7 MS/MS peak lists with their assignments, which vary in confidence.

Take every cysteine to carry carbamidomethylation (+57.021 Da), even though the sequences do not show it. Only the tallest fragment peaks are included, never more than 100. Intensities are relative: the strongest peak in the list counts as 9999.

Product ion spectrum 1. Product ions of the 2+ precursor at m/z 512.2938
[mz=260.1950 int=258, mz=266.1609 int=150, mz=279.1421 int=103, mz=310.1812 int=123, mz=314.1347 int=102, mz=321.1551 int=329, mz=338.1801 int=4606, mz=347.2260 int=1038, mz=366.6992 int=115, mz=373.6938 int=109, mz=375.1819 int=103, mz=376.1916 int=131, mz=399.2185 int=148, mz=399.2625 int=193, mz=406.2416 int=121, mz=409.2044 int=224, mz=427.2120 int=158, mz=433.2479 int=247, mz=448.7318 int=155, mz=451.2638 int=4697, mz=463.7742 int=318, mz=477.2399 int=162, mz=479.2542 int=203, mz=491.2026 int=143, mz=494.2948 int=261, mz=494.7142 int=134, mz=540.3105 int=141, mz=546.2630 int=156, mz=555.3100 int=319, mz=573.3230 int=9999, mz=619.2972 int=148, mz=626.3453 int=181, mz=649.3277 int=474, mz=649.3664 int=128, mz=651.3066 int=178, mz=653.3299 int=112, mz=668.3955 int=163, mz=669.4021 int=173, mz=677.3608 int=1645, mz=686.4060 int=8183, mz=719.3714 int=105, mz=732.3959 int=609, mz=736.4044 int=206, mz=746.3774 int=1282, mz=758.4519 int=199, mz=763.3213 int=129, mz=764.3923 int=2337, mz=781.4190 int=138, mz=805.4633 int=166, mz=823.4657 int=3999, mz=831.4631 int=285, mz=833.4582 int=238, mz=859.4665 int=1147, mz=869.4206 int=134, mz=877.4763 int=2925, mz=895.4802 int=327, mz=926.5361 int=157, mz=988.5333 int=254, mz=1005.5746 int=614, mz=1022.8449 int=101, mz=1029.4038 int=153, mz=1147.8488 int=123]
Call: K[Lactyl]HLPESLK
Conf.: more likely than not
Next best: nothing close
Fragment matches:
| m/z | ion |
|---|---|
| 260.1950 | y2 |
| 314.1347 | internal-PES |
| 321.1551 | b2-NH3 |
| 338.1801 | b2 |
| 347.2260 | y3 |
| 373.6938 | b6-H2O 2+ |
| 451.2638 | b3 |
| 555.3100 | y5-H2O |
| 573.3230 | y5 |
| 649.3664 | a5 |
| 668.3955 | y6-H2O |
| 677.3608 | b5 |
| 686.4060 | y6 |
| 746.3774 | b6-H2O |
| 764.3923 | b6 |
| 823.4657 | y7 |
| 859.4665 | b7-H2O |
| 877.4763 | b7 |

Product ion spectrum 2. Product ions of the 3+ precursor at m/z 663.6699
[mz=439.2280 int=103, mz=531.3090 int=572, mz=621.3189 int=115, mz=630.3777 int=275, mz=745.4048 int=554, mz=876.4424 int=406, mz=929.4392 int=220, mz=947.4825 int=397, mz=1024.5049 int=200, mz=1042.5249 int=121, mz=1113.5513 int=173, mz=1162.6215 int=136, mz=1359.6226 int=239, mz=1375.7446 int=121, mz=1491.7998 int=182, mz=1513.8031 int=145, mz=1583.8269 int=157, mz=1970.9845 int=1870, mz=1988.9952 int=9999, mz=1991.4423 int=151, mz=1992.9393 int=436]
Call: EEFAHK[hydroxyisobutyryl]TLAMDVMKPR
Conf.: highly likely
Next best: nothing close
Explained intensity: 81%; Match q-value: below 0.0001; Source protein: H(+)/Cl(-) exchange transporter 5 (Clcn5, Q9WVD4); Order taken from the database: E1-F3, A4-H5, K6-T7, M13-R16
Fragment matches:
| m/z | ion |
|---|---|
| 531.3090 | y4 |
| 630.3777 | y5 |
| 745.4048 | y6 |
| 876.4424 | y7 |
| 929.4392 | b7 |
| 947.4825 | y8 |
| 1024.5049 | b8-H2O |
| 1042.5249 | b8 |
| 1113.5513 | b9 |
| 1359.6226 | b11 |
| 1375.7446 | y11 |
| 1583.8269 | y13 |
| 1988.9952 | prec |

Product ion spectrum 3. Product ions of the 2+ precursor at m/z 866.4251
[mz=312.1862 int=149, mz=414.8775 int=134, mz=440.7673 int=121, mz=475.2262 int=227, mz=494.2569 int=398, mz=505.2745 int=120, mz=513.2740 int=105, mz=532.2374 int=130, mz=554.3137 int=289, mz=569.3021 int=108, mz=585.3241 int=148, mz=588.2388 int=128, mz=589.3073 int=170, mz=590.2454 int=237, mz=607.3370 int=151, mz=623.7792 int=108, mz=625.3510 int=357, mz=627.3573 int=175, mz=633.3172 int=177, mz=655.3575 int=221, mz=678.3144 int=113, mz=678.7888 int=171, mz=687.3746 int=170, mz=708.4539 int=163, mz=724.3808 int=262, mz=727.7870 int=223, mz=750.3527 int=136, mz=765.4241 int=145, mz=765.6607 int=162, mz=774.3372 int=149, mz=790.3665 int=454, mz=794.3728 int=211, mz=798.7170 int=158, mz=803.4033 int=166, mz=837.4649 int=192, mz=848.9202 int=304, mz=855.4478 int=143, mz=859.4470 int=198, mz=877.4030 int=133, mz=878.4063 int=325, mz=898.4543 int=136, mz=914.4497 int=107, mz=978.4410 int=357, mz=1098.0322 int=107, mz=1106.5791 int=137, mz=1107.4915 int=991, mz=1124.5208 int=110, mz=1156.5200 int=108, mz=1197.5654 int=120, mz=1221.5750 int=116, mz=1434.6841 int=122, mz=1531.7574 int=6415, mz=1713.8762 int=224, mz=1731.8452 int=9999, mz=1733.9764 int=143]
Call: EAPK[hydroxyisobutyryl]IETSSLDGENR
Conf.: highly likely
Next best: nothing close
Explained intensity: 76%; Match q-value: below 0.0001; Order taken from the database: E1-A2, K4-I5, S9-L10, G12-R15
Fragment matches:
| m/z | ion |
|---|---|
| 475.2262 | y4 |
| 494.2569 | b4-H2O |
| 554.3137 | internal-PK[hydroxyisobutyryl]IE |
| 590.2454 | y5 |
| 607.3370 | b5-H2O |
| 625.3510 | b5 |
| 790.3665 | y7 |
| 855.4478 | b7 |
| 877.4030 | y8 |
| 978.4410 | y9 |
| 1107.4915 | y10 |
| 1434.6841 | y12 |
| 1531.7574 | y13 |
| 1731.8452 | prec |

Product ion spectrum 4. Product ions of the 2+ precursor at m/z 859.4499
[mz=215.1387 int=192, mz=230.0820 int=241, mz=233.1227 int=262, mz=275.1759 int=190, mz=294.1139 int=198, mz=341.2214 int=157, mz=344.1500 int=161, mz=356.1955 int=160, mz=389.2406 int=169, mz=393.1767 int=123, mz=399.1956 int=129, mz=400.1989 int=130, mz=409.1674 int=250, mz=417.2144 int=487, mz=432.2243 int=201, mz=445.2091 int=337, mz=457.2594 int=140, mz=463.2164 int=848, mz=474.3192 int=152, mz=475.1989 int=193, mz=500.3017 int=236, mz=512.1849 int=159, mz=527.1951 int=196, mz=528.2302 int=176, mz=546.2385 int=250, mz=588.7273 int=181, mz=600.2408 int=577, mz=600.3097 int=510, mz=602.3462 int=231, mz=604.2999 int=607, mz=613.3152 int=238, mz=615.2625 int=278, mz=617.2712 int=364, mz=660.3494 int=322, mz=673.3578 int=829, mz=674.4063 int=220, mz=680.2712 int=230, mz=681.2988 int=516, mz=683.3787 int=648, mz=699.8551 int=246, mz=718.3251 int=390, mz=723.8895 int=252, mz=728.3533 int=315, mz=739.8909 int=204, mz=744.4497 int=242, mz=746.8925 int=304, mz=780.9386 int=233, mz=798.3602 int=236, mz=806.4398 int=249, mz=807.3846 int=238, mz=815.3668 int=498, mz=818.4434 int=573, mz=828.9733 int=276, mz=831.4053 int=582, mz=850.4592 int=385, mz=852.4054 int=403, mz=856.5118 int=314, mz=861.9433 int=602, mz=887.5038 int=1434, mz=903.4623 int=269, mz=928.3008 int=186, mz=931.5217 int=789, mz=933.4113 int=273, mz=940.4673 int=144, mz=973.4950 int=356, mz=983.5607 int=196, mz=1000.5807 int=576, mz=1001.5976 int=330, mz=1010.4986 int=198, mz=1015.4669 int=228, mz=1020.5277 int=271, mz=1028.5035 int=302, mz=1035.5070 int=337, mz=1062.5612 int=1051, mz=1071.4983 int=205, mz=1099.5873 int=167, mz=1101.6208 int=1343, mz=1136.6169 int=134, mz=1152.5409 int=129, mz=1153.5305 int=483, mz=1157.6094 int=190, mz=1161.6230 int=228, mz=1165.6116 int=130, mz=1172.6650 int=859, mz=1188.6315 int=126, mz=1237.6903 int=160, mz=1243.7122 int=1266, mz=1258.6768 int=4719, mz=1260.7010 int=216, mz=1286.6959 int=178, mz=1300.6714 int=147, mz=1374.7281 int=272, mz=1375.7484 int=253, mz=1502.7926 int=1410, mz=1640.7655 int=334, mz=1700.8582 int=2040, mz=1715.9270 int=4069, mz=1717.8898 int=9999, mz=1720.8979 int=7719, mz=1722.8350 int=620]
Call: TNQMAATIK[hydroxyisobutyryl]QLEQR
Conf.: highly likely
Next best: nothing close
Explained intensity: 36%; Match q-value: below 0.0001; Order taken from the database: T1-N2, Q10-L11, E12-R14
Fragment matches:
| m/z | ion |
|---|---|
| 344.1500 | b3 |
| 432.2243 | y3 |
| 475.1989 | b4 |
| 528.2302 | b5-H2O |
| 546.2385 | b5 |
| 600.2408 | b6-NH3 |
| 617.2712 | b6 |
| 673.3578 | y5 |
| 699.8551 | b12-NH3 2+ |
| 718.3251 | b7 |
| 831.4053 | b8 |
| 850.4592 | prec-H2O 2+ |
| 887.5038 | y6 |
| 983.5607 | y7-NH3 |
| 1000.5807 | y7 |
| 1028.5035 | b9-NH3 |
| 1101.6208 | y8 |
| 1172.6650 | y9 |
| 1243.7122 | y10 |
| 1286.6959 | b11 |
| 1374.7281 | y11 |
| 1502.7926 | y12 |
| 1717.8898 | prec |

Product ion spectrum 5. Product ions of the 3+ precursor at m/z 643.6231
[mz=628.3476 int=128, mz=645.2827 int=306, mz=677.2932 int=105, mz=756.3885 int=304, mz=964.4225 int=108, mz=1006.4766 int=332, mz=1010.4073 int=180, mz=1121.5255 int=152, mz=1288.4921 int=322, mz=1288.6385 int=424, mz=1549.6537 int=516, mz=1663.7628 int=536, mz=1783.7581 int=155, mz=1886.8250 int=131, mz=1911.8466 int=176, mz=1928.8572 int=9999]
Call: HELPTDDDSYEEHK[hydroxyisobutyryl]K
Conf.: less likely
Next best: nothing close
Fragment matches:
| m/z | ion |
|---|---|
| 756.3885 | y5 |
| 1006.4766 | y7 |
| 1010.4073 | b9 |
| 1121.5255 | y8 |
| 1549.6537 | y12 |
| 1928.8572 | prec |

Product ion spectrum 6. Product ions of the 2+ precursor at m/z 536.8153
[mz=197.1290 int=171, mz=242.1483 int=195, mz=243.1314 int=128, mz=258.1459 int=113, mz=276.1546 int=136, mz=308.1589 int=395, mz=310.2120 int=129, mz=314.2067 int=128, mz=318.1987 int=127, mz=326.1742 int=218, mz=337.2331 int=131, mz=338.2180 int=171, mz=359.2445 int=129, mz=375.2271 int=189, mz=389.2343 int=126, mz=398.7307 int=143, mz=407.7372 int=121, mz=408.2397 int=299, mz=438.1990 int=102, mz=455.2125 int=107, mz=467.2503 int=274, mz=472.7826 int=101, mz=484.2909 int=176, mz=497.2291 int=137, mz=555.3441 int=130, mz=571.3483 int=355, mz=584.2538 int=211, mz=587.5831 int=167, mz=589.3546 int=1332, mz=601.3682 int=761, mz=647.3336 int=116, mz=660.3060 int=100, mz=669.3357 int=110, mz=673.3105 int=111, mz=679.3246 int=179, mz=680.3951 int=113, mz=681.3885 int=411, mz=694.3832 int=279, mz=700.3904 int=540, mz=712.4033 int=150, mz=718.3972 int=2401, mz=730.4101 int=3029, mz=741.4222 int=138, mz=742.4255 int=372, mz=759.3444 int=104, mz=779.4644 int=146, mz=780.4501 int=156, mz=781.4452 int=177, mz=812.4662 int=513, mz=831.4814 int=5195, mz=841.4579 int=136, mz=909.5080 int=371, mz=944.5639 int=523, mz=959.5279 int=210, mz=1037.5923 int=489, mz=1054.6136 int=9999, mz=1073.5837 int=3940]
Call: QILEK[hydroxyisobutyryl]VEK
Conf.: highly likely
Next best: nothing close
Explained intensity: 32%; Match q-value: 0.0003; Order taken from the database: E7-K8
Fragment matches:
| m/z | ion |
|---|---|
| 242.1483 | b2 |
| 258.1459 | y2-H2O |
| 276.1546 | y2 |
| 375.2271 | y3 |
| 467.2503 | b4-NH3 |
| 472.7826 | y7 2+ |
| 571.3483 | y4-H2O |
| 589.3546 | y4 |
| 680.3951 | b5-H2O |
| 700.3904 | y5-H2O |
| 718.3972 | y5 |
| 779.4644 | b6-H2O |
| 780.4501 | b6-NH3 |
| 831.4814 | y6 |
| 944.5639 | y7 |

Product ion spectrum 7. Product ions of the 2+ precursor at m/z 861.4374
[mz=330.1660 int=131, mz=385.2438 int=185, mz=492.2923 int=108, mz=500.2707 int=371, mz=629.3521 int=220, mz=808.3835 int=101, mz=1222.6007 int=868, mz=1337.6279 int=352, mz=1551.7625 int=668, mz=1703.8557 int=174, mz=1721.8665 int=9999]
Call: GIK[hydroxyisobutyryl]DPEGYFHFIGR
Conf.: about even
Next best: nothing close
Fragment matches:
| m/z | ion |
|---|---|
| 385.2438 | b3 |
| 492.2923 | y4 |
| 500.2707 | b4 |
| 629.3521 | y5 |
| 1222.6007 | y10 |
| 1337.6279 | y11 |
| 1551.7625 | y12 |
| 1721.8665 | prec |

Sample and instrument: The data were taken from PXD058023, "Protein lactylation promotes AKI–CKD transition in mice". Source species: Mus musculus. Peptides were produced with trypsin as the protease. What were the spectra measured on? timsTOF Pro. The peak lists were processed by MaxQuant, which moves fragments of known charge to their 1+ m/z.